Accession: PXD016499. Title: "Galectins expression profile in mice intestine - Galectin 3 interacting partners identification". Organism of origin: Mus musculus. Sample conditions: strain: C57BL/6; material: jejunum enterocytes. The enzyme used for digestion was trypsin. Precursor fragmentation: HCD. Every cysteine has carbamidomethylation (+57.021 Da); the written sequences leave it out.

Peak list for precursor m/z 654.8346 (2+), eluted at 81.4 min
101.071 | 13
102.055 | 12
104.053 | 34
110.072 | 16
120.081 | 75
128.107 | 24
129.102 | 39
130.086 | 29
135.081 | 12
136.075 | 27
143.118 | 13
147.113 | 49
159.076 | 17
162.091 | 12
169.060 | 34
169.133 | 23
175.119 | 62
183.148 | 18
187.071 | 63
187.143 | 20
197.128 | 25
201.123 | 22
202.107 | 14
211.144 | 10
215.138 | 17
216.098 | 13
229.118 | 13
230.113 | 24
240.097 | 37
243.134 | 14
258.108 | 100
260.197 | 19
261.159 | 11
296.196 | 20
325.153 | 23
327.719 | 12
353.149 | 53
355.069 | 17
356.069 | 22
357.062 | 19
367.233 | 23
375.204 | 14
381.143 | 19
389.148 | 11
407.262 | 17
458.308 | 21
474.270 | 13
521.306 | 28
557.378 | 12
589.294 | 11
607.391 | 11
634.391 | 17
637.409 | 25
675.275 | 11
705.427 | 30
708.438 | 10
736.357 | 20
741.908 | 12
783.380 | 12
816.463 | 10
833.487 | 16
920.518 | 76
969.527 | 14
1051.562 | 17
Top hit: [Acetyl]-SGAMSQALNFIK (prob. 0.85) or anything else (prob. 0.15)
Bond coverage: 10 of 11
Protein: Villin-1 (Vil1, Q62468)
Residues: 309-320
Taxon: Mus musculus
Observed mass: 1307.655 Da
Order not shown by the fragments: S1-G2
Labelled peaks:
101.071 Q immonium
102.055 a1
104.053 M immonium
120.081 F immonium
129.102 y1-H2O
130.086 y1-NH3
147.113 y1
159.076 a2
169.060 b2-H2O
187.071 b2
216.098 internal-SQ
230.113 a3
240.097 b3-H2O
258.108 b3
260.197 y2
261.159 internal-FI
375.204 internal-LNF
389.148 b4
407.262 y3
521.306 y4
634.391 y5
675.275 b7
705.427 y6
816.463 y7-NH3
833.487 y7
920.518 y8
1051.562 y9